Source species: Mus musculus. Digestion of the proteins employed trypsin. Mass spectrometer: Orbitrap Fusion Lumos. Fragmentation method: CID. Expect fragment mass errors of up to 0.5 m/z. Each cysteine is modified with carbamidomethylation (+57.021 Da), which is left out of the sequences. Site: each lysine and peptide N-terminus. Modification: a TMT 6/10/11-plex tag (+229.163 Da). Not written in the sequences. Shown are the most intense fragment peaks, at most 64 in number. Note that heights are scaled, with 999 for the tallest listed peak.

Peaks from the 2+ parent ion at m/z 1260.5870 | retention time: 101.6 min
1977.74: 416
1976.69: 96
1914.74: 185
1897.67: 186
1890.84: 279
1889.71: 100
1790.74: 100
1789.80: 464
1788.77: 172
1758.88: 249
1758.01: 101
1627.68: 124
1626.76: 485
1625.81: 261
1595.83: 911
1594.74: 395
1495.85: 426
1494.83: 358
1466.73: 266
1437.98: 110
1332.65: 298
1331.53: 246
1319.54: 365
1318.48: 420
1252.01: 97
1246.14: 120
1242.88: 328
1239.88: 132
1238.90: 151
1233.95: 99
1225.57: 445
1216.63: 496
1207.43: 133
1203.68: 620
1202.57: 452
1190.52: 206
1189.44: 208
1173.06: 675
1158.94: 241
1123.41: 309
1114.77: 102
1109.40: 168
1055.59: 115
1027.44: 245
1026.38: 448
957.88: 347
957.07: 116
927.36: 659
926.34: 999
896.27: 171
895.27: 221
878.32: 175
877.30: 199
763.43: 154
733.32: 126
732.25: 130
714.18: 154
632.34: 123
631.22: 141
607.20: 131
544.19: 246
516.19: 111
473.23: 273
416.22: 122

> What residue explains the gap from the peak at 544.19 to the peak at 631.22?
The interval measures 87.03 and matches serine (S), residue mass 87.03.

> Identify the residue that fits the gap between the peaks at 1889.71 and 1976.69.
The spacing of 86.98 matches serine (S), whose residue mass is 87.03.

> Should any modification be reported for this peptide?
No, none to report.

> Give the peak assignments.
416.22 -> b2, 473.23 -> b3, 516.19 -> a4, 544.19 -> b4, 607.20 -> y6, 631.22 -> b5, 714.18 -> b6-H2O, 732.25 -> b6, 763.43 -> y7, 877.30 -> b7-H2O, 895.27 -> b7 or y14²⁺, 926.34 -> y8, 927.36 -> y8 13C, 1026.38 -> b8, 1027.44 -> b8 13C, 1055.59 -> y9, 1189.44 -> b9, 1202.57 -> y10, 1318.48 -> b10, 1319.54 -> b10 13C, 1331.53 -> y11, 1494.83 -> y12, 1594.74 -> b12, 1625.81 -> y13, 1788.77 -> y14, 1889.71 -> y15, 1976.69 -> y16

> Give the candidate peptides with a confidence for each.
DAGASTYMYEFEYRPSFVSA (confident, 99%)

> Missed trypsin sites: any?
None were missed.